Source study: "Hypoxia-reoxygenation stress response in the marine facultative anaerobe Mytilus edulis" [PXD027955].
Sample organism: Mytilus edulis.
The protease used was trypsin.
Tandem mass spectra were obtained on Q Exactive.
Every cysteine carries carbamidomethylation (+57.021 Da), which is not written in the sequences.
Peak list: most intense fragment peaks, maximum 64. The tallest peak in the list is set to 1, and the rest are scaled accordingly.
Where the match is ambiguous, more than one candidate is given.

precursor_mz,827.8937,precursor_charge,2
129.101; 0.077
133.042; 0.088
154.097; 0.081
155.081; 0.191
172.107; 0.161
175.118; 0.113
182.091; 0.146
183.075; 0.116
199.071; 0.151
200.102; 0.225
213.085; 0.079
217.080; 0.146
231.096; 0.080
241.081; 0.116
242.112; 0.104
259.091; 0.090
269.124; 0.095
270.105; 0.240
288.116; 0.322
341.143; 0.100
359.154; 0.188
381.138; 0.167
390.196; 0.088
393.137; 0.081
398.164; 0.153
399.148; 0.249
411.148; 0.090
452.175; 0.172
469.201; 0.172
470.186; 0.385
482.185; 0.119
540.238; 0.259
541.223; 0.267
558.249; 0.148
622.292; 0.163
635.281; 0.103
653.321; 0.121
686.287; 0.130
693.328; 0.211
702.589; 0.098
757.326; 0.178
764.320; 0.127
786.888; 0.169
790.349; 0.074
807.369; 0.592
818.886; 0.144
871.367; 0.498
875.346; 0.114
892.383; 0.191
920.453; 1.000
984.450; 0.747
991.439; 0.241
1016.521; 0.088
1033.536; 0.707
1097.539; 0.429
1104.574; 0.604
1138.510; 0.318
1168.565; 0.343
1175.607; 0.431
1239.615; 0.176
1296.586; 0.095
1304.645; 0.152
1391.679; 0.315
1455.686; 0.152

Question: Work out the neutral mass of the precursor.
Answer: Multiplying (m/z − 1.00728) by 2 gives a neutral mass of 1653.773 Da.

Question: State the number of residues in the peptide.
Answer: Residue count: 15.

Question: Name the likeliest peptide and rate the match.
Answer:
1. QASEAAILNANYM[Oxidation]SR, probability 0.99

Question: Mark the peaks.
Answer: 175.118 is y1; 686.287 is y5; 757.326 is y6; 871.367 is y7; 984.450 is y8; 1097.539 is y9; 1168.565 is y10; 1239.615 is y11; 1455.686 is y13; 200.102 is b2; 558.249 is b6; 622.292 is y5-64; 693.328 is y6-64; 807.369 is y7-64; 920.453 is y8-64; 1033.536 is y9-64; 1104.574 is y10-64; 1175.607 is y11-64; 1304.645 is y12-64; 1391.679 is y13-64; 182.091 is b2-18; 183.075 is b2-17; 269.124 is b3-18; 270.105 is b3-17; 398.164 is b4-18; 399.148 is b4-17; 469.201 is b5-18; 470.186 is b5-17; 540.238 is b6-18; 541.223 is b6-17; 653.321 is b7-18; 172.107 is a2; 818.886 is parent-18^2; 199.071 is internal-SE-18; 217.080 is internal-SE; 288.116 is internal-ASE; 359.154 is internal-ASEA

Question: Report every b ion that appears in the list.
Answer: b2 and b6.

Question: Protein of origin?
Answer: Glycine cleavage system P protein (MEDL_18607, A0A8S3R8L1), residues 813 to 827.

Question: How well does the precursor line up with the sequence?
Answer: The calculated m/z comes out at 827.8963, for an error of -3.2 ppm.